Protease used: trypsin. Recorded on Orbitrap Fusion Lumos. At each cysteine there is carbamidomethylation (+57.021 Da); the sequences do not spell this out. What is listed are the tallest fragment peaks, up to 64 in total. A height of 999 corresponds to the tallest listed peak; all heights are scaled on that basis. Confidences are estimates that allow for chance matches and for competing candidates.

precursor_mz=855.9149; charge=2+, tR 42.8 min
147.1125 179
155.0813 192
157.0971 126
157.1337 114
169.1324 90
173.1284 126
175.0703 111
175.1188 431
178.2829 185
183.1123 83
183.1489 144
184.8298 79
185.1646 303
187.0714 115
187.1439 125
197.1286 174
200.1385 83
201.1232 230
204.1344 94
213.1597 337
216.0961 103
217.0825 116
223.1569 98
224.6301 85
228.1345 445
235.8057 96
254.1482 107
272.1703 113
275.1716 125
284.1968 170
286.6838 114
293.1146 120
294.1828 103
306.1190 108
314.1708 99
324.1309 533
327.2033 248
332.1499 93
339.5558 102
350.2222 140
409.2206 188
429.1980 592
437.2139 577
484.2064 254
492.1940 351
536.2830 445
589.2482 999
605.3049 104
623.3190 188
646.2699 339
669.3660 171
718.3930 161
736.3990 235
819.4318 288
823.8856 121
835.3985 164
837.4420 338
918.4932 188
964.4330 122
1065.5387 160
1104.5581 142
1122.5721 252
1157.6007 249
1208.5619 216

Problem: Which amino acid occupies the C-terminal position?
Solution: Serine, symbol S.

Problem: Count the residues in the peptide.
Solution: It contains 17 residues.

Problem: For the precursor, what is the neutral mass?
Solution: The neutral mass is 1709.815 Da, from (m/z − 1.00728) × 2.

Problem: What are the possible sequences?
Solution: GEHLVSLTVEGPPSSDS
Reliability: confident

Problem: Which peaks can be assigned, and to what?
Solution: 492.1940 (y5) | 589.2482 (y6) | 646.2699 (y7) | 187.0714 (b2) | 324.1309 (b3) | 437.2139 (b4) | 536.2830 (b5) | 623.3190 (b6) | 736.3990 (b7) | 837.4420 (b8) | 1122.5721 (b11) | 306.1190 (b3-H2O) | 605.3049 (b6-H2O) | 718.3930 (b7-H2O) | 819.4318 (b8-H2O) | 918.4932 (b9-H2O) | 1104.5581 (b11-H2O) | 409.2206 (a4) | 155.0813 (int. GP) | 173.1284 (int. SL-CO) | 175.0703 (int. SS) | 183.1123 (int. SL-H2O) | 185.1646 (int. LV-CO) | 201.1232 (int. SL) | 213.1597 (int. LV) | 484.2064 (int. PPSSD)